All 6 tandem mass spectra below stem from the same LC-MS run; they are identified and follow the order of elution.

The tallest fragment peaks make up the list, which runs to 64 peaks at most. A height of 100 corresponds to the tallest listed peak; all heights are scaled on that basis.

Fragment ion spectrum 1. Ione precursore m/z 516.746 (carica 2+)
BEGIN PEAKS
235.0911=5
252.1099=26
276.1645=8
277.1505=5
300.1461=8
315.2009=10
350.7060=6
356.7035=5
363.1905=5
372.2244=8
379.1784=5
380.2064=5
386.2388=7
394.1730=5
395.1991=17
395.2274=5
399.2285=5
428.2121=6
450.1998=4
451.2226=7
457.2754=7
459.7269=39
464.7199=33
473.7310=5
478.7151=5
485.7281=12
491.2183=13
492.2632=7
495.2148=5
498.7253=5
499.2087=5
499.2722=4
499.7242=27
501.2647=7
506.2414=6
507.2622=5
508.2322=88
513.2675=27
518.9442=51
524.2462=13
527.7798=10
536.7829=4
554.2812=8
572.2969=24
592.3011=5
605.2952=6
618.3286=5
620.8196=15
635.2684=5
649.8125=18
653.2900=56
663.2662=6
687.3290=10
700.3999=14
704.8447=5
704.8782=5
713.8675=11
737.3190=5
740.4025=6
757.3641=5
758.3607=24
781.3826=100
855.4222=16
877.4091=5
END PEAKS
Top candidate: NHKEEGYR
Probability correct: 99%
Alternative assignments: n/a
Monoisotopic mass: 1031.4785 Da
Explained intensity: 40%
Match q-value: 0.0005
Observed mass: 1031.477 Da
Annotation:
y3 395.1991
y4 524.2462
y5 653.2900
y6 781.3826
y7^2 459.7269
b2 252.1099
b3 380.2064
y4-H2O 506.2414
prec-NH3^2 508.2322

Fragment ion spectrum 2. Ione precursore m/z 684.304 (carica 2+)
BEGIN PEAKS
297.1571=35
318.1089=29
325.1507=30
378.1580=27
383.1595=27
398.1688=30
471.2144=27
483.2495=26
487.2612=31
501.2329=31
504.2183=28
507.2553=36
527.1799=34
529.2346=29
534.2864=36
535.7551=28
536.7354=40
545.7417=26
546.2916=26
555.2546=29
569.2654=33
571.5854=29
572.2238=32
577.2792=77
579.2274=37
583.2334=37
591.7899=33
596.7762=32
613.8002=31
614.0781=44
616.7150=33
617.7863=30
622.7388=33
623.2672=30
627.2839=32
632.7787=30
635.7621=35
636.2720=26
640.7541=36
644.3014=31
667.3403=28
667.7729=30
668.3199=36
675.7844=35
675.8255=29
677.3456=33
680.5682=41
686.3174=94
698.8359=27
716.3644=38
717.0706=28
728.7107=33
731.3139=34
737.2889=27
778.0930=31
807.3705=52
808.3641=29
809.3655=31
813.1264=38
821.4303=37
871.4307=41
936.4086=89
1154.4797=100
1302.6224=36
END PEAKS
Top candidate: NVAM(ox)EPYQDER
Probability correct: 90%
Alternative assignments: n/a
Monoisotopic mass: 1366.5823 Da
Explained intensity: 15%
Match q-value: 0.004
Observed mass: 1366.593 Da
Annotation:
y6 807.3705
y7 936.4086
y9 1154.4797
y10^2 627.2839
y4-H2O 529.2346
prec-NH3^2 675.7844

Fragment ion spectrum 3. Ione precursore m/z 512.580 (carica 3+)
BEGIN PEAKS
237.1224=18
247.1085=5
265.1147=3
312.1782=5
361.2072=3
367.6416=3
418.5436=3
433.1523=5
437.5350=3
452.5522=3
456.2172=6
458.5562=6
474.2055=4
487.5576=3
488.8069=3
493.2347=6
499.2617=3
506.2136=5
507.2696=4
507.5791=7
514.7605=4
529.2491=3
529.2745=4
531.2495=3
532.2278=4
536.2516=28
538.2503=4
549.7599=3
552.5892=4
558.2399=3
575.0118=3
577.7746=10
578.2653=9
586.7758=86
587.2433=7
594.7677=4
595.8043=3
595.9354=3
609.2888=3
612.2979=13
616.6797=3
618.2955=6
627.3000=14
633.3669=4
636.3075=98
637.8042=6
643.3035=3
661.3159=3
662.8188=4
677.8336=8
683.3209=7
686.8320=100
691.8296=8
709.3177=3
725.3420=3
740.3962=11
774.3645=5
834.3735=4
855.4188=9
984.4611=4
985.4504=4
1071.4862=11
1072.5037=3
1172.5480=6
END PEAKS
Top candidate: YTVTSEDKNWHR
Probability correct: 99%
Alternative assignments: n/a
Monoisotopic mass: 1534.7165 Da
Explained intensity: 70%
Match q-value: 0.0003
Observed mass: 1534.718 Da
Annotation:
y2 312.1782
y4 612.2979
y5 740.3962
y6 855.4188
y7 984.4611
y8 1071.4862
y8^2 536.2516
y9 1172.5480
y9^2 586.7758
y10^2 636.3075
y11^2 686.8320
b2 265.1147
y9-H2O^2 577.7746
y9-NH3^2 578.2653
y10-H2O^2 627.3000
y11-H2O^2 677.8336
b2-H2O 247.1085
a2 237.1224
internal TSED 433.1523

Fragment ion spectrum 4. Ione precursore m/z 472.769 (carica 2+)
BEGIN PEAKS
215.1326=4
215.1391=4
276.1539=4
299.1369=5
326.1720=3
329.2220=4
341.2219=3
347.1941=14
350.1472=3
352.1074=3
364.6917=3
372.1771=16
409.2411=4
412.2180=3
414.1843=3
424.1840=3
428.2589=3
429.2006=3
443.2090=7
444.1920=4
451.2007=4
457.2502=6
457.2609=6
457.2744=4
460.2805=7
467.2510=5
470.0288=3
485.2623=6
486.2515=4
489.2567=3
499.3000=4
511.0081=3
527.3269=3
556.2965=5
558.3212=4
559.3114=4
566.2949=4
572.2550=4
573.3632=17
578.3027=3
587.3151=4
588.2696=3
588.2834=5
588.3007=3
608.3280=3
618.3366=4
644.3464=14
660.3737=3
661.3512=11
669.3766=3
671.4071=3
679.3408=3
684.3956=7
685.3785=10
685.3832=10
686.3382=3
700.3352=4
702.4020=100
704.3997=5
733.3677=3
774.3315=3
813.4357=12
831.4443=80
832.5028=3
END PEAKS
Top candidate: IEELLAEK
Probability correct: 99%
Alternative assignments: n/a
Monoisotopic mass: 943.5226 Da
Explained intensity: 58%
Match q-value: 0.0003
Species: Phocaeicola dorei
Observed mass: 943.523 Da
Annotation:
y2 276.1539
y3 347.1941
y4 460.2805
y5 573.3632
y6 702.4020
y7 831.4443
b3 372.1771
b4 485.2623
b6 669.3766
y6-H2O 684.3956
y6-NH3 685.3785
y7-H2O 813.4357
b4-H2O 467.2510
a2 215.1391

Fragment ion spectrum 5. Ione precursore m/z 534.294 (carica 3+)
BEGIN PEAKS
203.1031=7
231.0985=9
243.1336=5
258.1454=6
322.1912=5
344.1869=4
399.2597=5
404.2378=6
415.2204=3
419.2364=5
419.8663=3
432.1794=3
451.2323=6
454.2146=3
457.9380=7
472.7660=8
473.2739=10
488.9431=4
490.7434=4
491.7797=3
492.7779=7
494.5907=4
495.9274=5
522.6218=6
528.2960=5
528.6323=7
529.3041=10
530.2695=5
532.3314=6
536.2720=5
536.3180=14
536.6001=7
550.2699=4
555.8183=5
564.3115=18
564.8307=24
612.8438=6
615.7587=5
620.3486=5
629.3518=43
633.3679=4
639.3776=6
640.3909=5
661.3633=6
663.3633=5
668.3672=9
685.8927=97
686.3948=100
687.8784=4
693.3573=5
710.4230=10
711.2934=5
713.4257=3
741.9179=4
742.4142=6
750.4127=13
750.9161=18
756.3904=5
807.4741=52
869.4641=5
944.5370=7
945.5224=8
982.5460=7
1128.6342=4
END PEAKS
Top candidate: TELEALHPAHIIEK
Probability correct: 99%
Alternative assignments: n/a
Monoisotopic mass: 1599.8621 Da
Explained intensity: 70%
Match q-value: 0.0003
Observed mass: 1599.860 Da
Annotation:
y5 639.3776
y6 710.4230
y7 807.4741
y7^2 404.2378
y8 944.5370
y8^2 472.7660
y9^2 529.3041
y10 1128.6342
y10^2 564.8307
y11^2 629.3518
y12^2 685.8927
y13^2 750.4127
b2 231.0985
b3 344.1869
b10^2 550.2699
b12^2 663.3633
y2-H2O 258.1454
y10-H2O^2 555.8183
y11-H2O^2 620.3486
a2 203.1031
prec-H2O^3 528.2960
internal EL 243.1336
internal ALHP 419.2364
internal EALH 451.2323
internal PAHIIE 661.3633
prec-H2O^3 isotope 528.6323
y12^2 isotope 686.3948
y13^2 isotope 750.9161

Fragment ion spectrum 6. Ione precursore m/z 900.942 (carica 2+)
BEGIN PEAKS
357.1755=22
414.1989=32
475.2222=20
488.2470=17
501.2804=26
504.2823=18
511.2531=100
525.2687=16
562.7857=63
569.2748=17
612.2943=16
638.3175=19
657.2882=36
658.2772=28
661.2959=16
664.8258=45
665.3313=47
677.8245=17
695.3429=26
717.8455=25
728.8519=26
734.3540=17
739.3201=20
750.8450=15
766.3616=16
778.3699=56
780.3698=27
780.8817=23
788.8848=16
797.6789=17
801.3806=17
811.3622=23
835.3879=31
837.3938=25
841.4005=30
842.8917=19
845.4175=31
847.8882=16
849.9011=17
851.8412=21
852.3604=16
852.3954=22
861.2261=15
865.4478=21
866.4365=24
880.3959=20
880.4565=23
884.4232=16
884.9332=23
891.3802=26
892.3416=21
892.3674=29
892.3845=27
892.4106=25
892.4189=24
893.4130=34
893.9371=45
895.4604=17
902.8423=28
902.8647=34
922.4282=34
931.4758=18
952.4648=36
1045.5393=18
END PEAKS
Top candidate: VNEANEVTVESQPAWK
Probability correct: 90%
Alternative assignments: n/a
Monoisotopic mass: 1799.8690 Da
Explained intensity: 12%
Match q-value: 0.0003
Observed mass: 1799.869 Da
Annotation:
y4 501.2804
y7 845.4175
y9 1045.5393
b4 414.1989
b6 657.2882
y15-NH3^2 842.8917
b7-NH3 739.3201
prec-NH3^2 892.4189

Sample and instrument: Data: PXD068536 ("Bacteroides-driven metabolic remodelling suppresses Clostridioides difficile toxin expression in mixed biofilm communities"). Species of origin: Phocaeicola dorei CL02T00C15. Sample details: strain: CL02T00C15; medium: SAB+ broth. Proteins were proteolysed with trypsin. Instrument = timsTOF Pro.